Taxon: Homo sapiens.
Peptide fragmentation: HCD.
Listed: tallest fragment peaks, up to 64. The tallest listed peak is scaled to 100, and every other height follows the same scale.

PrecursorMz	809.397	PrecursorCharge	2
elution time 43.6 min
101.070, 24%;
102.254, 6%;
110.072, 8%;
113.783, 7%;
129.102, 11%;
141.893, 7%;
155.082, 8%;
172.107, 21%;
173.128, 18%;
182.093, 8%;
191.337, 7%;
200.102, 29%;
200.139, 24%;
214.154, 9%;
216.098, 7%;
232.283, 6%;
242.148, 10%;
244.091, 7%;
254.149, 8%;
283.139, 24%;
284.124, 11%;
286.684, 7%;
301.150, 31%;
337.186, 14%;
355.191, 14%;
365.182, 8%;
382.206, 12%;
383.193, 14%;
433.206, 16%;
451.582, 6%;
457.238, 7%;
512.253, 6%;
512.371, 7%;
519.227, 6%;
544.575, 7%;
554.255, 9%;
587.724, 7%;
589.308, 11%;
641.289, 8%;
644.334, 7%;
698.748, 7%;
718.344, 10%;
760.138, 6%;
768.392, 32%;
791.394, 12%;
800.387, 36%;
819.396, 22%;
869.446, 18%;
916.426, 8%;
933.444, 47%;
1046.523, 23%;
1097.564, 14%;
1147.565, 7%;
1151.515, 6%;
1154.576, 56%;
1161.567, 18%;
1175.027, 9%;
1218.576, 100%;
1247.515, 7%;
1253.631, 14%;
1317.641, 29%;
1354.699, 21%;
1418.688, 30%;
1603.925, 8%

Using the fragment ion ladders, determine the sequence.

Charge 2+ and m/z 809.397 put the neutral mass of the precursor at 1616.779 Da.

y series, C-terminal residue first, counted from water plus a proton (19.018):
y? 433.206: +414.188 = a gap, not read here
y? 589.308: +156.102 = R
y? 718.344: +129.036 = E
y? 819.396: +101.052 = T
y? 933.444: +114.048 = N
y? 1046.523: +113.079 = L/I
y? 1161.567: +115.044 = D
y? 1218.576: +57.009 = G
y? 1317.641: +99.065 = V
y? 1418.688: +101.047 = T
Delta (MH+ - last y): 199.10 = tentatively A + Q, order unknown

b ions read from the N-terminal end; the starting point is a proton (1.007):
b2 200.102: +199.095 = tentatively A + Q, order unknown
b3 301.150: +101.048 = T
b? 457.238: +156.088 = tentatively R, or G + V, order unknown

The steps fix <199.095>TVGDLNTER<414.188>, where a mass stands for residues that they leave open. Any L could be I.

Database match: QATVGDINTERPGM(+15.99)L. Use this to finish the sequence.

199.095 = QA (calculated 199.096)
414.188 = PGM(+15.99)L (calculated 414.194)
Peptide mass: 1616.783 Da (calculated).

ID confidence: 99%
Ion assignments: 101.070 [a1], 155.082 [internal PG], 172.107 [a2], 182.093 [b2-18], 200.102 [b2], 216.098 [internal NT], 283.139 [b3-18], 284.124 [b3-17], 301.150 [b3], 382.206 [b4-18], 383.193 [b4-17], 433.206 [y4], 457.238 [b5], 554.255 [b6-18], 589.308 [y5], 718.344 [y6], 800.387 [prec-18^2+], 819.396 [y7], 869.446 [y8-64], 916.426 [y8-17], 933.444 [y8], 1046.523 [y9], 1154.576 [y11-64], 1161.567 [y10], 1218.576 [y11], 1317.641 [y12], 1418.688 [y13]